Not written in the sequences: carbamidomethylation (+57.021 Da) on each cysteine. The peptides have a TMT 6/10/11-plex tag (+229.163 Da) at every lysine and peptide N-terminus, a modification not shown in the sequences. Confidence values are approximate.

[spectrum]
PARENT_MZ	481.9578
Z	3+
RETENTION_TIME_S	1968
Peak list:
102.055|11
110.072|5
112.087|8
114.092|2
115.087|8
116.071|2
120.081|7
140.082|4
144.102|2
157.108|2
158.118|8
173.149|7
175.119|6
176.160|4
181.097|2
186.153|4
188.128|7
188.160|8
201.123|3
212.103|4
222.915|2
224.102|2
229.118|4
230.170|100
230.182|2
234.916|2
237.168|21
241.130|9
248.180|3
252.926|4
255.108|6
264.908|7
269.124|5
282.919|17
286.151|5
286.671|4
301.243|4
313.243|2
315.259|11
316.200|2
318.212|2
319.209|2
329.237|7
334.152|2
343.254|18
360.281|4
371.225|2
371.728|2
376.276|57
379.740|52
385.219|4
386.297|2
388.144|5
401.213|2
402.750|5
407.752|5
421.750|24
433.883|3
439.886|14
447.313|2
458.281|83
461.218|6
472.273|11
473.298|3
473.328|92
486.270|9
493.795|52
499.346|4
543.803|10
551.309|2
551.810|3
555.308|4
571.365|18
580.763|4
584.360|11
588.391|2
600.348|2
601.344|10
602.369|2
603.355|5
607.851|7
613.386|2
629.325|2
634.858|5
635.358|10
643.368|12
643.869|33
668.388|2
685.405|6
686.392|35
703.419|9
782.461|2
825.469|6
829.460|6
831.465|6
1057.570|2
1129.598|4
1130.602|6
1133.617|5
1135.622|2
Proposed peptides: {"LDLDREPK": 0.99}
Modified residues: only the fixed ones
Formula: C58[13C]8H112N14[15N]2O19
Monoisotopic mass: 1442.8499 Da
Precursor error: +1.2 ppm
Share of listed intensity explained: 62%
Backbone bonds with an ion: 7 of 7
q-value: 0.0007
Ion assignments: 102.06 [immonium E]; 112.09 [immonium R-NH3]; 201.12 [DL-CO internal]; 229.12 [DL internal]; 230.17 [cleaved tag]; 237.17 [y2²⁺]; 286.15 [RE internal]; 315.26 [a1]; 343.25 [b1]; 371.23 [y4-NH3²⁺]; 376.28 [y1]; 379.74 [y4²⁺]; 385.22 [LDR internal]; 421.75 [b5²⁺]; 458.28 [b2]; 473.33 [y2]; 486.27 [b6²⁺]; 493.80 [y6²⁺]; 551.31 [y7²⁺]; 571.37 [b3]; 584.36 [y3-H2O]; 602.37 [y3]; 668.39 [b4-H2O]; 686.39 [b4]; 825.47 [b5-NH3]

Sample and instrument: The sample originates from Mus musculus. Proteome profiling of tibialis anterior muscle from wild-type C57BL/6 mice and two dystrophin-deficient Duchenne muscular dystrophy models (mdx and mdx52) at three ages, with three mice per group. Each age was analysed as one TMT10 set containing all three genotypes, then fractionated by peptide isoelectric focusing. enzyme=trypsin. For these measurements the instrument was Q Exactive and fragmentation was done by HCD.